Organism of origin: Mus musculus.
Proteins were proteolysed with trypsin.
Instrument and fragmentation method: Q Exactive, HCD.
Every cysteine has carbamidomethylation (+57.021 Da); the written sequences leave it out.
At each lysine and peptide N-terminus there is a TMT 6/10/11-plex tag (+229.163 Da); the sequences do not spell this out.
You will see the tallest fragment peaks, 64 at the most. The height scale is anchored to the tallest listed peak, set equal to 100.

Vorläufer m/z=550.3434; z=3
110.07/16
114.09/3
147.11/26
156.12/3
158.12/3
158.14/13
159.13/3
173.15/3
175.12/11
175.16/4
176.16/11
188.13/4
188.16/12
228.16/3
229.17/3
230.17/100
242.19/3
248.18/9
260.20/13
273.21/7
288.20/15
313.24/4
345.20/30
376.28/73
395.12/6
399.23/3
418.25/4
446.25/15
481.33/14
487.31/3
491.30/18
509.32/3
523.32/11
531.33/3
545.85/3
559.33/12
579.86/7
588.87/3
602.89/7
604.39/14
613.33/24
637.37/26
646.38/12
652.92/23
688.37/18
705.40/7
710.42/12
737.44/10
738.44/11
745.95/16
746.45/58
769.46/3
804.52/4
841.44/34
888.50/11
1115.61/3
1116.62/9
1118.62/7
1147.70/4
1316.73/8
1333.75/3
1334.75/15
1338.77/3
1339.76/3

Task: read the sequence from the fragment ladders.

Precursor (3+) at m/z 550.3434: neutral mass 1648.008 Da.

Start at 19.018 (water plus a proton) and follow the y series from the C-terminus:
y1 376.28: +357.26 = K(+229.16)
y2 491.30: +115.02 = D
y3 604.39: +113.09 = L/I
Last y ion to whole peptide (MH+): 1044.63 = residues left unassigned

b ions in order from the N-terminus, measured from a proton (1.007):
b1 345.20: +344.19 = D with the terminal +229.16
b2 446.25: +101.05 = T
b3 559.33: +113.08 = L/I
b4 688.37: +129.04 = E

Joining the ladders at b 688.37 and y 604.39: 357.26 = K(+229.16)

The peptide matched here is DTLEKIDK; its mass is calculated as 1648.002 Da. The steps do not tell L from I, so the letters chosen there are not shown by the ladders.

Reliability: 99%
Peak labels: 230.17: tag ion, 376.28: y_1, 345.20: b_1, 637.37: b_7(2+), 652.92: y_7(2+), 491.30: y_2, 688.37: b_4, 446.25: b_2, 604.39: y_3, 481.33: y_4(2+), 559.33: b_3, 523.32: b_5(2+), 579.86: b_6(2+), 418.25: a_2, 531.33: a_3, 545.85: y_5(2+)